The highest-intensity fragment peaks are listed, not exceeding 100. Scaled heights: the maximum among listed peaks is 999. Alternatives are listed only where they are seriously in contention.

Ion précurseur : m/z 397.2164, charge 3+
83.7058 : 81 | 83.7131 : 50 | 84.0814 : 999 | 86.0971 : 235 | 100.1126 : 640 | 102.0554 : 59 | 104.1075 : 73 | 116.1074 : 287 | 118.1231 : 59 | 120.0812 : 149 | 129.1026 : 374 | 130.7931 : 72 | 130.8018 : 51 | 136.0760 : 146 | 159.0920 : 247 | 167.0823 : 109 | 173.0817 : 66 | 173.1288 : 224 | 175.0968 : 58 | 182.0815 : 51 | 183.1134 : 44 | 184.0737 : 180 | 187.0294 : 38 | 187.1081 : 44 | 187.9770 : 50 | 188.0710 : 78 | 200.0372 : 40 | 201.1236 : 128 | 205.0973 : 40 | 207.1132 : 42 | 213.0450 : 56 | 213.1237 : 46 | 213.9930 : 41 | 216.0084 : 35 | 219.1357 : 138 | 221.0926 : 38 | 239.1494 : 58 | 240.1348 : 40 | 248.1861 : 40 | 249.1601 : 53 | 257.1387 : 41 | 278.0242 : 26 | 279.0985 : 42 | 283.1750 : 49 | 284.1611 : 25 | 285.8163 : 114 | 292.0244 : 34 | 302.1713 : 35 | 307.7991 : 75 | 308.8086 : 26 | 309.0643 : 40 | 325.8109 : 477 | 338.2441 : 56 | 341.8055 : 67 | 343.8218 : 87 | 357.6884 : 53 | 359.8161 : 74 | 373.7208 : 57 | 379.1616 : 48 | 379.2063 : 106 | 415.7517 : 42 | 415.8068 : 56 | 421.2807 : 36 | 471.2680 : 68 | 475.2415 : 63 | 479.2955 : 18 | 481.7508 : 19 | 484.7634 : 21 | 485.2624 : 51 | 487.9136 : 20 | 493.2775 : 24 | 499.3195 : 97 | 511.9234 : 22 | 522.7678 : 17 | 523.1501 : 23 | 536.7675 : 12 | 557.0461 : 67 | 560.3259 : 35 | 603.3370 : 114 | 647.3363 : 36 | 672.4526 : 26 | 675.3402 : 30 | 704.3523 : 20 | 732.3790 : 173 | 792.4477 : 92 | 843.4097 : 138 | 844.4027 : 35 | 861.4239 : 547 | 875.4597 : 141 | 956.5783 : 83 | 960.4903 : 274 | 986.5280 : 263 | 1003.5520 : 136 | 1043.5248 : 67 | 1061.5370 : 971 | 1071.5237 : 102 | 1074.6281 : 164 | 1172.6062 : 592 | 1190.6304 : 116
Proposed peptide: KTVEEKRNW (confident, 99%)
Modifications: none
Molecular formula: C52H84N16O16
Calculated monoisotopic mass: 1188.6251 Da
Share of listed intensity explained: 34%
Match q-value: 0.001
Protein match: Pleckstrin homology domain-containing family G member 3 (PLEKHG3, A1L390)
Neutral mass: 1188.627 Da
Order taken from the database: R7-N8
Assigned peaks:
84.0814  imm. K-NH3
102.0554  imm. E
159.0920  imm. W
205.0973  y1
213.1237  b2-NH3
302.1713  y4^2
357.6884  y5-H2O^2
475.2415  y3
484.7634  b8-NH3^2
493.2775  b8^2
603.3370  y4
732.3790  y5
843.4097  y6-H2O
844.4027  y6-NH3
861.4239  y6
960.4903  y7
1043.5248  y8-H2O
1061.5370  y8

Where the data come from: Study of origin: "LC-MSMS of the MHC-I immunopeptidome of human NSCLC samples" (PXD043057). The sample is from Homo sapiens. The sample: material: lung tumor tissue; clinical group: non-small cell lung carcinoma; extract: MHC class I immunoprecipitation (W6/32), eluted peptides. Take into account that no protease digestion was applied to these peptides. Instrument for these spectra: orbitrap.